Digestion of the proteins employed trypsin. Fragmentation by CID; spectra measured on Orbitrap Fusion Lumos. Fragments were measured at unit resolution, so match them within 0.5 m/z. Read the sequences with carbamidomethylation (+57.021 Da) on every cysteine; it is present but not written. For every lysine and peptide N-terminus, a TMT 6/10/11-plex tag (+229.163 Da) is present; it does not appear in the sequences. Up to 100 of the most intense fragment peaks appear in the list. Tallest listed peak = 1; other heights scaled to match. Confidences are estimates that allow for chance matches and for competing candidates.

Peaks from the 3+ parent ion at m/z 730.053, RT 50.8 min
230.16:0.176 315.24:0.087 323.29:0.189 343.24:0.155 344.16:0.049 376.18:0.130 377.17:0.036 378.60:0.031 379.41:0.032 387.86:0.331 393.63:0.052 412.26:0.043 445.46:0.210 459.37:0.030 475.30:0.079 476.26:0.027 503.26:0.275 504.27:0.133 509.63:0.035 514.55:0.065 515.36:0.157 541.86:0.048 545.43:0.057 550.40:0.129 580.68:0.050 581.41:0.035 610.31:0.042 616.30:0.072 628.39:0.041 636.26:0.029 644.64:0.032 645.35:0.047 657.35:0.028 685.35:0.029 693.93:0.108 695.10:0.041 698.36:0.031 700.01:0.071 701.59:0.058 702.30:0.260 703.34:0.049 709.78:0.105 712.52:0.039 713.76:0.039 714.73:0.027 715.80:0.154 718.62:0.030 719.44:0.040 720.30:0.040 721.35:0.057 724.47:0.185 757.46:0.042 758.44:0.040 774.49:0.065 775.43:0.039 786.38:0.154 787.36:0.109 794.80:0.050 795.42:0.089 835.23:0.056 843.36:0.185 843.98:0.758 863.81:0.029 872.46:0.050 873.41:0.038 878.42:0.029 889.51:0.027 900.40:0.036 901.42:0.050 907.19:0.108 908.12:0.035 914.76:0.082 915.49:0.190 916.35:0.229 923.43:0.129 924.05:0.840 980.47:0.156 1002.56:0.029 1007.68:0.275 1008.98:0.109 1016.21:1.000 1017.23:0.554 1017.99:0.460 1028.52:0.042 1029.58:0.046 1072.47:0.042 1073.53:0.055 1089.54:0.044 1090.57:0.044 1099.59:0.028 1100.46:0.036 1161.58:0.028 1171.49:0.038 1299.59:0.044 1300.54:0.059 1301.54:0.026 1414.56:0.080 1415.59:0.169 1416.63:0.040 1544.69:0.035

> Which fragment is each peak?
[(376.18, "y1 +K"), (323.29, "y3^2+ +LR"), (774.49, "y4 +E"), (889.51, "y5 +D"), (445.46, "y5^2+"), (1089.54, "y7 +AE"), (545.43, "y7^2+"), (702.30, "y10^2+ +NQA"), (843.36, "y13^2+ +PGE"), (923.43, "y14^2+ +C"), (343.24, "b1 +I"), (503.26, "b2 +C"), (657.35, "b4 +PG"), (786.38, "b5 +E"), (900.40, "b6 +N"), (1028.52, "b7 +Q"), (1099.59, "b8 +A"), (550.40, "b8^2+"), (1299.59, "b10 +AE"), (1414.56, "b11 +D"), (907.19, "b14^2+ +ELR"), (628.39, "y3-NH3"), (315.24, "a1"), (475.30, "a2"), (387.86, "y8^3+ or y4^2+"), (724.47, "precursor-H2O^3+"), (377.17, "y1 iso1"), (775.43, "y4 iso1")]

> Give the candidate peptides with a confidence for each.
{"ICPGENQAAEDELRK": 0.99}

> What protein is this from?
Mismatch repair endonuclease PMS2 (PMS2, P54278), residues 652 to 666.

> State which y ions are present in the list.
y1, y3, y4, y5, y7, y10, y13 and y14.

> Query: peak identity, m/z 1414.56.
The identity of the m/z 1414.56 peak is b11: the first 11 residues (ICPGENQAAED), charge 1+.